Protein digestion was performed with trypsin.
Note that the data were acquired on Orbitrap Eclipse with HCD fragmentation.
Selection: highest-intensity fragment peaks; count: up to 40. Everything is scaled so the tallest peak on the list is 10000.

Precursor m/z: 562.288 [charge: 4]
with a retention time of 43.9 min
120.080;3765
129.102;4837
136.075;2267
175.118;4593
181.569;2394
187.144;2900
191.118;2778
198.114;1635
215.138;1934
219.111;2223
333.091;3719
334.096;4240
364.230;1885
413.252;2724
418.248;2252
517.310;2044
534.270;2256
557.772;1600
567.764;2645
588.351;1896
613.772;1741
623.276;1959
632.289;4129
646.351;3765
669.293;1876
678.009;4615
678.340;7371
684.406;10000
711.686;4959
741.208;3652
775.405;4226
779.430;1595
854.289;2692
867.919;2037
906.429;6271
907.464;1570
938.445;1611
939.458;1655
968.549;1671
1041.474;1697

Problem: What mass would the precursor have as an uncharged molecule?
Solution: M = (m/z − 1.00728) × 4 = 2245.123 Da.

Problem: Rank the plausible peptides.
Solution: LTGIKHELQANCYEEVKDR (99%)

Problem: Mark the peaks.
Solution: 175.118 is y(1) +R, 418.248 is y(3) +KD, 517.310 is y(4) +V, 646.351 is y(5) +E, 775.405 is y(6) +E, 938.445 is y(7) +Y, 1041.474 is y(8) +C, 613.772 is y(10) 2+ +AN, 678.009 is y(17) 3+, 711.686 is y(18) 3+ +T, 215.138 is b(2) +LT, 779.430 is b(7), 534.270 is b(14) 3+, 669.293 is y(11)-NH3 2+, 906.429 is b(16)-NH3 2+, 187.144 is a(2), 136.075 is imm. Y, 678.340 is y(17) 3+ M+1

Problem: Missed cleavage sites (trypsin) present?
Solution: 2 missed: after K5 and K17.

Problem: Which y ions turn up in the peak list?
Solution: y1, y3, y4, y5, y6, y7, y8, y10, y17 and y18.

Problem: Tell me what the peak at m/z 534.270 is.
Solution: Peak at m/z 534.270, assigned b(14) 3+: the first 14 residues (LTGIKHELQANCYE), charge 3+.

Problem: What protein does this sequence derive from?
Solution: Cofilin-1 (CFL1, P23528), residues 128 to 146.